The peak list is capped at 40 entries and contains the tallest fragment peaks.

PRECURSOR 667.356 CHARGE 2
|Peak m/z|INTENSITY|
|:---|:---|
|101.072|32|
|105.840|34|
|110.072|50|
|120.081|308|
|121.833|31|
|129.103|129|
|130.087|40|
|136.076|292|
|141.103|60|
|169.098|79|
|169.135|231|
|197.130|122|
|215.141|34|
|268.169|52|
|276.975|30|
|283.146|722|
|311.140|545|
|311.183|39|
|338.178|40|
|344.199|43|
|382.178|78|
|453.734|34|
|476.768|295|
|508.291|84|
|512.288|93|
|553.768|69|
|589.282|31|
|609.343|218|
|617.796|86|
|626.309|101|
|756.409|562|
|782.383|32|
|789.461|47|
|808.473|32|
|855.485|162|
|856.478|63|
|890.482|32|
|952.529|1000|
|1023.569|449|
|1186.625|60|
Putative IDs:
- FYAPVFTGIRY (99%)
Formula: C67H92N14O15
Intensity explained: 85%
Backbone bonds with an ion: 7 of 10
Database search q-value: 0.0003
Protein: Uncharacterized protein (C3Y92_01315, A0A4P6HLI5)
Residues: 246-256
Termini: one end was not made by the enzyme
Residues the ladder does not order: G8-Y11
Ions assigned: {"120.081": "Imm-F", "136.076": "Imm-Y", "141.103": "AP-CO internal", "169.098": "AP internal", "169.135": "PV-CO internal", "197.130": "PV internal", "268.169": "APV internal", "283.146": "a2", "311.140": "b2", "344.199": "PVF internal", "382.178": "b3", "476.768": "y8^2", "508.291": "y4", "512.288": "y9^2", "609.343": "y5", "756.409": "y6", "855.485": "y7", "952.529": "y8", "1023.569": "y9", "1186.625": "y10"}

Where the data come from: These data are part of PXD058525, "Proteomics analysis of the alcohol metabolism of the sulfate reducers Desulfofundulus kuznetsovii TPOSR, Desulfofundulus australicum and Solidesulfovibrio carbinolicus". The sample: material: cells; genotype: wild type; treatment: electron donor: methanol; dose: 20 mM; medium: sulfate basal medium with cobalt and vitamin B12; time: mid-exponential phase. Protein cleavage by trypsin. Setup: Orbitrap Exploris 480, HCD.